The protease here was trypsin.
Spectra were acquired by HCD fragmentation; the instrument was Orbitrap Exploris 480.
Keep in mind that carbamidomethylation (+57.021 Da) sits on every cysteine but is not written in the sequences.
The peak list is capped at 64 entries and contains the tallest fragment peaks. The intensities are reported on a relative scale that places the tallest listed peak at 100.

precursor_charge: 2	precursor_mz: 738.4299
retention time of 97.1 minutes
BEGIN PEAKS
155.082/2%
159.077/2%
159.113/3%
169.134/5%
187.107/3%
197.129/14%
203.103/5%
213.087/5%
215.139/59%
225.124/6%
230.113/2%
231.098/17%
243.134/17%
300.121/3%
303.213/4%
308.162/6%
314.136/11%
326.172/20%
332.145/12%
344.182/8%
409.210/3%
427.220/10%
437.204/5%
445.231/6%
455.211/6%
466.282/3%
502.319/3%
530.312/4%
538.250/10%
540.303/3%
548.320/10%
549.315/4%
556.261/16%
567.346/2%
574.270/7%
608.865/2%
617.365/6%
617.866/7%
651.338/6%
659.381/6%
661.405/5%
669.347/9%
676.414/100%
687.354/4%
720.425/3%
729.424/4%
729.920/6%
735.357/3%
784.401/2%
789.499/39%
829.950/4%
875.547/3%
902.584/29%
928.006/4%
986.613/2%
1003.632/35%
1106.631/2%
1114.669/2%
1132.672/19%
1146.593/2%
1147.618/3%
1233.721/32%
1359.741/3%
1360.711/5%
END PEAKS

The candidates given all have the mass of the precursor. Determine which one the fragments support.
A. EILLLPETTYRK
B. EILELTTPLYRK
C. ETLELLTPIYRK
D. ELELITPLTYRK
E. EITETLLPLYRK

Option: E; peptide: EITETLLPLYRK. Tally of matched b and y ions: 5 for A, 6 for B, 8 for C, 5 for D and 14 for E.

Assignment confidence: 99%
Matched peaks: 676.414 = y5; 215.139 = a2; 789.499 = y6; 1003.632 = y8; 1233.721 = y10; 902.584 = y7; 326.172 = b3-18; 1132.672 = y9; 231.098 = internal TE; 243.134 = b2; 556.261 = b5-18; 332.145 = internal TET; 314.136 = internal TET-18; 669.347 = b6-18; 344.182 = b3; 617.866 = y10(2+) M+1; 574.270 = b5; 617.365 = y10(2+); 729.920 = precursor-17(2+); 455.211 = b4-18; 225.124 = b2-18; 445.231 = internal ITET; 213.087 = internal TE-18; 203.103 = internal TE-28; 687.354 = b6; 729.424 = precursor-18(2+); 303.213 = y2; 530.312 = internal PLYR; 466.282 = y3; 502.319 = y8(2+); 1114.669 = y9-18; 986.613 = y8-17